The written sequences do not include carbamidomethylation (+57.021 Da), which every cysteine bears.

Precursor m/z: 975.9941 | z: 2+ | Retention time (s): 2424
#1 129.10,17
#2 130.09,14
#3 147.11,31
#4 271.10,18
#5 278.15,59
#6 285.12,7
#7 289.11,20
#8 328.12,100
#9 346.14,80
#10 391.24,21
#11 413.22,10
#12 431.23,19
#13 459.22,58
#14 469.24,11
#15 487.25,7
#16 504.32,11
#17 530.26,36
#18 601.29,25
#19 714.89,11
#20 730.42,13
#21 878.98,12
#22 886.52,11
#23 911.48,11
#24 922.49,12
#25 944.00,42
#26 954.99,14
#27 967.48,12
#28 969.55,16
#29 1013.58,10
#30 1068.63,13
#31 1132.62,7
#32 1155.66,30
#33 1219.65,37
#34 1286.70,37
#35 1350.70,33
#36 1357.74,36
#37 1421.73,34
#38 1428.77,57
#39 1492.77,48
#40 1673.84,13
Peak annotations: 147.11 y(1), 278.15 y(2), 391.24 y(3), 504.32 y(4), 730.42 y(6), 886.52 y(7), 1132.62 y(9), 1219.65 y(10), 1350.70 y(11), 1421.73 y(12), 1492.77 y(13), 289.11 b(3), 346.14 b(4), 459.22 b(5), 530.26 b(6), 601.29 b(7), 1673.84 b(16), 129.10 y(1)-H2O, 130.09 y(1)-NH3, 969.55 y(8)-CH4SO, 1068.63 y(9)-CH4SO, 1155.66 y(10)-CH4SO, 1286.70 y(11)-CH4SO, 1357.74 y(12)-CH4SO, 1428.77 y(13)-CH4SO, 271.10 b(3)-H2O, 328.12 b(4)-H2O, 431.23 a(5), 944.00 prec-CH4SO^2, 967.48 prec-NH3^2
Best hit: [+43.0058]-SGTGIAAMSVM[+15.9949]RPELIMK (90%)
Modifications: carbamylation on the N-terminus and oxidation on M11
Mass error: -0.0 ppm
Intensity explained: 90%
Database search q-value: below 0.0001
From protein: V-type proton ATPase 16 kDa proteolipid subunit c (Atp6v0c, P63082)
Residues: 37-54
Organism: Mus musculus
Precursor neutral mass: 1949.974 Da
Residues the ladder does not order: S1-T3, V10-M11, P13-E14

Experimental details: The sample was taken from Mus musculus. Recorded for this sample: strain: NIH3T3; material: cell lysate; extract: biotinylated 20(S)-hydroxycholesterol probe pulldown. The sample was digested using trypsin. Acquired with HCD fragmentation.